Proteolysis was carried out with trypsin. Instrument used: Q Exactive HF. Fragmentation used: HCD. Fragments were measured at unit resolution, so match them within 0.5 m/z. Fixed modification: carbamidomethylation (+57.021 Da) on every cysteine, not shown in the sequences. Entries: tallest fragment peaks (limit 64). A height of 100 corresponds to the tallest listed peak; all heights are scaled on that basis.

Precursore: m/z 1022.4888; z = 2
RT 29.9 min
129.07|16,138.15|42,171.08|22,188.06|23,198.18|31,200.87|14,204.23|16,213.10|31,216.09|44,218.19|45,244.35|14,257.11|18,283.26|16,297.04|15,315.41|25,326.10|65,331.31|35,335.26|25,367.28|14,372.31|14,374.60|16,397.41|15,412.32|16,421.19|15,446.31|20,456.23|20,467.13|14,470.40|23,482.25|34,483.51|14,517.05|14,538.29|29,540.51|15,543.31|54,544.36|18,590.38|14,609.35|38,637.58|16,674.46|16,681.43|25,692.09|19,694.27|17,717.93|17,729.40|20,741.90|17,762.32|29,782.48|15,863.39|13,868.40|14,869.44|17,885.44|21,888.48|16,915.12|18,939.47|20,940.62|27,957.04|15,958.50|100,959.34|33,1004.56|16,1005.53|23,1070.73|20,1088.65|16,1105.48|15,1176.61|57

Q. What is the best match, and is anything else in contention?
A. NTVSTSHSGSFAPNNPDLAK
Confidence in the match: confident

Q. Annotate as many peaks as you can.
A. [(218.19, "y(2)"), (331.31, "y(3)"), (446.31, "y(4)"), (543.31, "y(5)"), (868.40, "y(8)"), (939.47, "y(9)"), (915.12, "y(18)(2+)"), (216.09, "b(2)"), (590.38, "b(6)"), (958.50, "b(10)"), (1105.48, "b(11)"), (1176.61, "b(12)"), (129.07, "y(1)-18"), (198.18, "b(2)-18"), (544.36, "y(5) M+1"), (959.34, "b(10) M+1")]

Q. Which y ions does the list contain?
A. y2, y3, y4, y5, y8, y9 and y18.

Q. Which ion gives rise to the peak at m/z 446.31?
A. What appears at m/z 446.31 is y(4), namely the last 4 residues (DLAK), charge 1+.

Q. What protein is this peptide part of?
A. Rap1 GTPase-activating protein 1 (RAP1GAP, P47736), residues 453 to 472.